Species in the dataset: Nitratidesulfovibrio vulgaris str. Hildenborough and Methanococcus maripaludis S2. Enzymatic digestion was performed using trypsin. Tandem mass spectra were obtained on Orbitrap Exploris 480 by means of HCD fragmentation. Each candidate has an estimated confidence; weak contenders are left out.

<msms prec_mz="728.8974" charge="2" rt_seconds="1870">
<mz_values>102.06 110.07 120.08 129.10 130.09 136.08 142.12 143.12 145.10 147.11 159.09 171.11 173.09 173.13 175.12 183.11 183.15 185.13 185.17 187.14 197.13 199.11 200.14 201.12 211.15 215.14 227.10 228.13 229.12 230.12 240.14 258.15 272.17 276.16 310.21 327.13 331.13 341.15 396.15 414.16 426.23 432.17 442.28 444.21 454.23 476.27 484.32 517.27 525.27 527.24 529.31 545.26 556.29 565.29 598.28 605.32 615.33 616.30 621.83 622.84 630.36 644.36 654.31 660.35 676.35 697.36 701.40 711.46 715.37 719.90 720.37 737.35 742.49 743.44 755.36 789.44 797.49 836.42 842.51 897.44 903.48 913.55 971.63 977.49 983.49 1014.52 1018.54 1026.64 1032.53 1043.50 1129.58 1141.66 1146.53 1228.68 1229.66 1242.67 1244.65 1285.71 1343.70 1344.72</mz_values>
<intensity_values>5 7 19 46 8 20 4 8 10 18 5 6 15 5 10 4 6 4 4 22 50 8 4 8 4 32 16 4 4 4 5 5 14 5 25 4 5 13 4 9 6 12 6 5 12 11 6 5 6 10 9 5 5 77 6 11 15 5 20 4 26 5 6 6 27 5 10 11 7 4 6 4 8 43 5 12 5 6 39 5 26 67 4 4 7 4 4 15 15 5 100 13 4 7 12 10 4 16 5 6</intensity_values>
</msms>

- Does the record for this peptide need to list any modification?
  No modifications to list.

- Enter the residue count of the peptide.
  Its length is 13 residues.

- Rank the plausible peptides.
  ITLPENIAETVEK, probability 99%

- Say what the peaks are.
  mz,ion
1129.58,y_10
565.29,y_10²⁺
197.13,b_2-H2O
129.10,y_1-H2O
215.14,b_2
676.35,y_6
903.48,y_8
310.21,b_3-H2O
187.14,a_2
621.83,y_11²⁺
147.11,y_1
1032.53,y_9
341.15,PEN internal
454.23,LPEN internal
789.44,y_7
476.27,y_4
605.32,y_5
1242.67,y_11
130.09,y_1-NH3
654.31,PENIAE internal
525.27,PENIA internal
556.29,y_10-H2O²⁺
102.06,Imm-E
276.16,y_2
258.15,y_2-H2O
1343.70,y_12
1014.52,y_9-H2O
719.90,precursor-H2O²⁺

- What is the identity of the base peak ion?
  Peak at m/z 1129.58, assigned y_10: the last 10 residues (PENIAETVEK), charge 1+.

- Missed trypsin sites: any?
  Missed sites: 0.